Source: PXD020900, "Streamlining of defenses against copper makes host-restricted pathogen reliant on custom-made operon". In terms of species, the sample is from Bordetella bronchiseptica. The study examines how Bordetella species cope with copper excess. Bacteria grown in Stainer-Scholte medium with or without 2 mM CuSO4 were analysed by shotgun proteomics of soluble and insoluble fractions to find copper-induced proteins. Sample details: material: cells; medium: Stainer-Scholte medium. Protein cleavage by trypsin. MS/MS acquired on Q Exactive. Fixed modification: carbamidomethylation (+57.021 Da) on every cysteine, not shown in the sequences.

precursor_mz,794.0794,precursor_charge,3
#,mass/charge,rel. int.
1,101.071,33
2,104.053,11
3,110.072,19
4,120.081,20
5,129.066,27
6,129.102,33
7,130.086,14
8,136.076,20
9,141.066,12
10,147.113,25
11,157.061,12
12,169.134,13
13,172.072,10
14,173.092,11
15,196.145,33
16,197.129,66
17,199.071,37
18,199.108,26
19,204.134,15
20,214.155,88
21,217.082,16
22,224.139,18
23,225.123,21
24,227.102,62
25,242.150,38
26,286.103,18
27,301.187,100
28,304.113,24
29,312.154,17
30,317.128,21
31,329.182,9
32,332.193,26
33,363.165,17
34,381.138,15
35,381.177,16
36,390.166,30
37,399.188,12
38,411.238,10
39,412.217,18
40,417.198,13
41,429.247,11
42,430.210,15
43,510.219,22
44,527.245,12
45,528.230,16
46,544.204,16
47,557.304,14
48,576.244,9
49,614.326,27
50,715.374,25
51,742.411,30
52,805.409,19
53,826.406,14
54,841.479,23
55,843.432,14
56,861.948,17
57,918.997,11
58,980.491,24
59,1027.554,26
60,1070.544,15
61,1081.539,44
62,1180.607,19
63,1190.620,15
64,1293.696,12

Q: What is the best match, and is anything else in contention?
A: QLSSEILGMQLVTHQTGPQGQK [high, 98%]

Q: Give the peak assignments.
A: 101.071 = a1; 104.053 = immonium M; 110.072 = immonium H; 129.102 = y1-H2O; 130.086 = y1-NH3; 147.113 = y1; 199.071 = int. SE-H2O; 214.155 = a2; 217.082 = int. SE; 224.139 = b2-H2O; 225.123 = b2-NH3; 242.150 = b2; 286.103 = int. SSE-H2O; 301.187 = a3; 304.113 = int. SSE; 312.154 = b3-NH3; 317.128 = int. GMQ; 329.182 = b3; 332.193 = y3; 399.188 = b4-NH3; 417.198 = int. LSSE; 430.210 = int. LGMQ; 527.245 = b5-H2O; 528.230 = b5-NH3; 557.304 = y5; 614.326 = y6; 715.374 = y7; 805.409 = y15++; 826.406 = y8-NH3; 843.432 = y8; 861.948 = y16++; 980.491 = y9; 1081.539 = y10; 1180.607 = y11; 1293.696 = y12
Probable co-eluting peptide: GNPEYWVAEIQPGK, charge 2, m/z 794.39; its peaks: 172.072 = b2; 204.134 = y2; 429.247 = y4; 742.411 = y7; 841.479 = y8; 1027.554 = y9; 1190.620 = y10